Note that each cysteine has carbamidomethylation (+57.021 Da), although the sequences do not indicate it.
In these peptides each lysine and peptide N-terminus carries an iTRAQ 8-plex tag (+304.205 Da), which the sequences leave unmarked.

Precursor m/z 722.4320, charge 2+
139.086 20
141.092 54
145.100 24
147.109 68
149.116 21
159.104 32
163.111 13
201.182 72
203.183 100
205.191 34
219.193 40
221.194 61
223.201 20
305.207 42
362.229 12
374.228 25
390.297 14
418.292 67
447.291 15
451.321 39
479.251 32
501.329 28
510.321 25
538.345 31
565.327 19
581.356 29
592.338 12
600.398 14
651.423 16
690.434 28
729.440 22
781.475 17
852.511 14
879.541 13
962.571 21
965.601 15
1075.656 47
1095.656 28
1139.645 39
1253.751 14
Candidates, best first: {"LM(ox)VELSK": "90%", "LM(ox)DLLSK": "10%"}
Different peptides fit this precursor.
Calculated mass: 1442.8628 Da | Mass error: -9.2 ppm | Intensity explained: 25% | Backbone bonds with an ion: 5 of 6 | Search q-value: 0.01 | Protein: T-complex protein 1 subunit epsilon (CCT5, A0A452F3U3) | Position in protein: 90-96 | Taxon: Capra hircus | Precursor neutral mass: 1442.849 Da
Peak identities (top candidate):
- a1+, 390.30
- b1+, 418.29
- y1+, 451.32
- b2-CH4SO+, 501.33
- y2+, 538.35
- b2+, 565.33
- b3-CH4SO+, 600.40
- y3+, 651.42
- prec-CH4SO++, 690.43
- b4-CH4SO+, 729.44
- y5+, 879.54
- y6-CH4SO+, 962.57

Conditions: The sample originates from Capra hircus. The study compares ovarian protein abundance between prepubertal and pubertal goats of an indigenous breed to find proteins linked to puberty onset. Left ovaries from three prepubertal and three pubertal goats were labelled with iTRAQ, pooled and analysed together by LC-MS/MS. The sample: strain: Anhui white goat; material: ovary; itraq mix: prepubertal and pubertal ovaries. The proteins underwent trypsin digestion. MS used: Q Exactive HF.